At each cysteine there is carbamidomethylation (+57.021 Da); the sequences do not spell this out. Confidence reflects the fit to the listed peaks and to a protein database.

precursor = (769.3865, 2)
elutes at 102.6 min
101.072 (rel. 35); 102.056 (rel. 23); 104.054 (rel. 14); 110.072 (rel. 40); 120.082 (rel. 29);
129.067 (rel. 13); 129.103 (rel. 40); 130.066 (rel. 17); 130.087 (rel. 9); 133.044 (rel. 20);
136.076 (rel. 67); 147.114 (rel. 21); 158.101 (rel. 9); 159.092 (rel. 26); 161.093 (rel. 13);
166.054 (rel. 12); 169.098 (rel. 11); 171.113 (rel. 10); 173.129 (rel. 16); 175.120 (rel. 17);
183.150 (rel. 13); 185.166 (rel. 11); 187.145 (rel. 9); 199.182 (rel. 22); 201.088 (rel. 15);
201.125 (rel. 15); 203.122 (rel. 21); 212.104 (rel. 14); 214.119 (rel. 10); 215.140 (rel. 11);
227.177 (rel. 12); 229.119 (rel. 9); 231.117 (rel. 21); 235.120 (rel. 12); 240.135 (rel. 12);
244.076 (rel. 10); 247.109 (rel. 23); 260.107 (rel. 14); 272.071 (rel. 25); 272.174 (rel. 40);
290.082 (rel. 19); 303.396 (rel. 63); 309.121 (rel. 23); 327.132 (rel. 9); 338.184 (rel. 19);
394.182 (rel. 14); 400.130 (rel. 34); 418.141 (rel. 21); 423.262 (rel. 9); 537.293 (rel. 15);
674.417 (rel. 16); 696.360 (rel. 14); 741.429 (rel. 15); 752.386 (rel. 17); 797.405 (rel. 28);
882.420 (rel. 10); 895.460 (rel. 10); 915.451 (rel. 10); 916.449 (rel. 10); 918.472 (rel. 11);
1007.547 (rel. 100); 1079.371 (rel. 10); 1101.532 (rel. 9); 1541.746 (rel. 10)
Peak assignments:
| m/z | ion |
|---|---|
| 101.072 | imm. Q |
| 102.056 | a1 |
| 129.103 | y1-H2O |
| 130.087 | y1-NH3 |
| 133.044 | imm. C(cam) |
| 136.076 | imm. Y |
| 147.114 | y1 |
| 272.071 | b2-H2O |
| 290.082 | b2 |
| 400.130 | b3-H2O |
| 418.141 | b3 |
| 423.262 | y3 |
| 696.360 | y6 |
| 797.405 | y7 |
| 1007.547 | y9 |
Best candidate: ECQLPITTGDYLK, probability 99%
Theoretical neutral mass: 1536.7494 Da | Backbone bonds with an ion: 7 of 12 | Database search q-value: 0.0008 | From protein: pseudouridine 5'-phosphatase (Gs1l, E2QCN9) | Residues: 65-77 | Measured neutral mass: 1536.758 Da | Order not fixed by the main ion series: E1-C2, P5-I6, T8-D10, Y11-L12

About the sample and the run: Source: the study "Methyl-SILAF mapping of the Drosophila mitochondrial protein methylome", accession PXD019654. Derived from Drosophila melanogaster. Digestion protease: trypsin. MS/MS fragmentation: HCD.